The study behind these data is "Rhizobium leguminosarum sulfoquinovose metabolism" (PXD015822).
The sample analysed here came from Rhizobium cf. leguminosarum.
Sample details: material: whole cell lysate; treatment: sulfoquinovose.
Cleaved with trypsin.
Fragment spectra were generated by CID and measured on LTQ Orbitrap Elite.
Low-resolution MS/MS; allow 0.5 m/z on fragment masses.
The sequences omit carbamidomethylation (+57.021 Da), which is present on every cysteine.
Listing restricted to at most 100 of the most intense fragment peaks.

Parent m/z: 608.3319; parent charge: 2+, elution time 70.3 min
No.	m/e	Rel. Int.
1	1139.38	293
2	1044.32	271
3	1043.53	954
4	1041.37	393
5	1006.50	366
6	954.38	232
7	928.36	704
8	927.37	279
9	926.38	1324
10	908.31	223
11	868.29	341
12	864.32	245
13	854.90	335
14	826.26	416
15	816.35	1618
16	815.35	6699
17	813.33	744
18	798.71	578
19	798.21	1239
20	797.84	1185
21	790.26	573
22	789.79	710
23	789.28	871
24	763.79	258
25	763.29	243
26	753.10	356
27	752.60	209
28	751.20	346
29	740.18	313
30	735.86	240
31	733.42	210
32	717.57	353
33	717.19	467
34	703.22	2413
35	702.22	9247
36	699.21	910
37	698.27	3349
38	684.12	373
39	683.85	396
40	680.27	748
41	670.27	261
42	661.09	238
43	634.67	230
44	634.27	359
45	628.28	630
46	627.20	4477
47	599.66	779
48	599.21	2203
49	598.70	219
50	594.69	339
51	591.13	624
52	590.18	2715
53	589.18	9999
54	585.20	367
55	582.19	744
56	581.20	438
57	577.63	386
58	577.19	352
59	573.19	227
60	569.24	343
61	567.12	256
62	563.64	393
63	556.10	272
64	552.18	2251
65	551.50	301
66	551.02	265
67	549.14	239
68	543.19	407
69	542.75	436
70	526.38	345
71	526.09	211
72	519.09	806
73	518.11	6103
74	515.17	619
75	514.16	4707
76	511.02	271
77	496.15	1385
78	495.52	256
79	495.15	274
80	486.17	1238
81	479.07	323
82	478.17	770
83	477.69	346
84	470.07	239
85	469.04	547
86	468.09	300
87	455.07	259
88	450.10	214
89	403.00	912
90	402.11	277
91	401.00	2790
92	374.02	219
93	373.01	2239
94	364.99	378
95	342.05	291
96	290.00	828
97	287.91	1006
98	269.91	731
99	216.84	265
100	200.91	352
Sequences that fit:
1. ATDILIADIDR [0.25]
2. ATDLLLADIDR [0.25]
3. ATDILLADIDR [0.25]
4. ATDILIADLDR [0.25]
I/L variants: identical fragment masses.
Neutral mass: 1214.649 Da
Fragment assignments, taking the likeliest candidate:
| m/z | ion |
|---|---|
| 269.91 | b3-H2O |
| 287.91 | b3 |
| 290.00 | y2 |
| 373.01 | a4 |
| 401.00 | b4 |
| 402.11 | b4 isotope |
| 403.00 | y3 |
| 486.17 | a5 |
| 496.15 | b5-H2O |
| 514.16 | b5 |
| 515.17 | b5 isotope |
| 518.11 | y4 |
| 519.09 | y4 isotope |
| 589.18 | y5 |
| 590.18 | y5 isotope |
| 599.21 | precursor-H2O 2+ |
| 627.20 | b6 |
| 628.28 | b6 isotope |
| 680.27 | b7-H2O |
| 698.27 | b7 |
| 699.21 | b7 isotope |
| 702.22 | y6 |
| 703.22 | y6 isotope |
| 798.21 | y7-NH3 |
| 813.33 | b8 |
| 815.35 | y7 |
| 816.35 | y7 isotope |
| 908.31 | b9-H2O |
| 926.38 | b9 |
| 927.37 | b9 isotope |
| 928.36 | y8 |
| 1041.37 | b10 |
| 1043.53 | y9 |